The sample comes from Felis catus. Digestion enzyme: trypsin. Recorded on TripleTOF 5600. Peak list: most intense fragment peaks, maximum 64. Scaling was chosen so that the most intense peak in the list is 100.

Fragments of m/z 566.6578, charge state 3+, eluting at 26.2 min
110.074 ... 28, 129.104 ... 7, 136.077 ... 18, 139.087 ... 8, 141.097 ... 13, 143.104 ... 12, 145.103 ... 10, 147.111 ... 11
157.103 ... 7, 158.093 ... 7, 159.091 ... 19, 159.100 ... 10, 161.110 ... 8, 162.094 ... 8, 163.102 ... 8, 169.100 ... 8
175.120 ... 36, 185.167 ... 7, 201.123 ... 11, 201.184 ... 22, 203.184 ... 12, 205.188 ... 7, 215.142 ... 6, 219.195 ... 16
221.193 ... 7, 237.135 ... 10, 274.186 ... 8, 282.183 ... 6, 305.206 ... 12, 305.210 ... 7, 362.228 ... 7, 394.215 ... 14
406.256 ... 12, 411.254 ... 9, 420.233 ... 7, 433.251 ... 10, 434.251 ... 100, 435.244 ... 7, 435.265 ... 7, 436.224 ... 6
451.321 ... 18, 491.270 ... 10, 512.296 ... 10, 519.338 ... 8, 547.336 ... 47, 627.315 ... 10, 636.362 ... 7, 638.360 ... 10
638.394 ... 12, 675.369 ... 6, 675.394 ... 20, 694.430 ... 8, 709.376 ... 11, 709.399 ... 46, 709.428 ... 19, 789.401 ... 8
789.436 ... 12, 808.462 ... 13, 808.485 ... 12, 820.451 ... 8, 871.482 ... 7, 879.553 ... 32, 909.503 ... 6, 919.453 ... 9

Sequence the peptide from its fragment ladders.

The precursor ion at m/z 566.6578 carries charge 3+, so its neutral mass is 1696.952 Da.

y series | from C-terminus | start H2O + H+ (19.018):
y1 175.120: +156.102 = R
y2 274.186: +99.066 = V
y3 411.254: +137.068 = H
y? 709.399: +298.145 = unidentified residues
y? 808.485: +99.086 = V
Intact peptide (MH+) less the final y ion: 889.47 = unidentified residues

b-ion ladder, read starting at the N-terminus, from a single proton (1.007):
b1 434.251: +433.244 = E with the terminal +304.21
b2 547.336: +113.085 = L/I
b3 675.394: +128.058 = Q
b4 789.436: +114.042 = N

From b 789.436, y 808.485 and the neutral mass: 101.05 = T

Putting the steps together: [iTRAQ8plex]-ELQNTV<gap 298.145>HVR. This is not a full sequence. L = Leu or Ile.

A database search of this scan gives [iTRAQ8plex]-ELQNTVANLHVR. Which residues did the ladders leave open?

298.145 Da is ANL, whose residues add up to 298.164.
Total: 1696.953 Da calculated, 1696.952 Da from the precursor.

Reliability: high, 99%
Annotated peaks: Imm-H at 110.074; y1-NH3 at 158.093; y1 at 175.120; internal TV at 201.123; internal HV at 237.135; y2 at 274.186; tag ion at 305.210; y3-NH3 at 394.215; a1 at 406.256; y3 at 411.254; b1 at 434.251; y9^2+ at 512.296; a2 at 519.338; b2 at 547.336; b3 at 675.394; y6 at 709.399; b4 at 789.436; y7 at 808.485